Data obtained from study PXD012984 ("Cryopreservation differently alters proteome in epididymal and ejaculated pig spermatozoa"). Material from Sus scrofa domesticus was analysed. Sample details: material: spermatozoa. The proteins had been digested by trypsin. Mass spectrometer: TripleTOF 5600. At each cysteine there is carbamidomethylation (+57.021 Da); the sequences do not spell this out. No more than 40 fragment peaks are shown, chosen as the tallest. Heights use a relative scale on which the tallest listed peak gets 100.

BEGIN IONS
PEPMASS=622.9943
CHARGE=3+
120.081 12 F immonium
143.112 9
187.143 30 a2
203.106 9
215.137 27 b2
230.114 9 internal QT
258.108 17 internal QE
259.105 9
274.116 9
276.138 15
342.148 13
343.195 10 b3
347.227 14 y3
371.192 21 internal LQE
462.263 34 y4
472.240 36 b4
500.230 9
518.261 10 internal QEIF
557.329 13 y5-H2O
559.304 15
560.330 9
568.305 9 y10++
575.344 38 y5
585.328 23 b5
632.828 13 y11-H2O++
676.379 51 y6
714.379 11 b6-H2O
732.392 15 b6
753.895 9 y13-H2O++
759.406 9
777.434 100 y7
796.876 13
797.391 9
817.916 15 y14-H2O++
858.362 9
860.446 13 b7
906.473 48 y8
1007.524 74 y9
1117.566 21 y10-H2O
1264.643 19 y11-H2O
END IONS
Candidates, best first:
1) TLQEIFQTETTIDSIK - almost certain, 99%
Mods: none
Molecular formula: C82H135N19O30
Calculated mass: 1865.9622 Da
Mass error: -0.6 ppm
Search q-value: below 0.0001
Precursor neutral mass: 1865.961 Da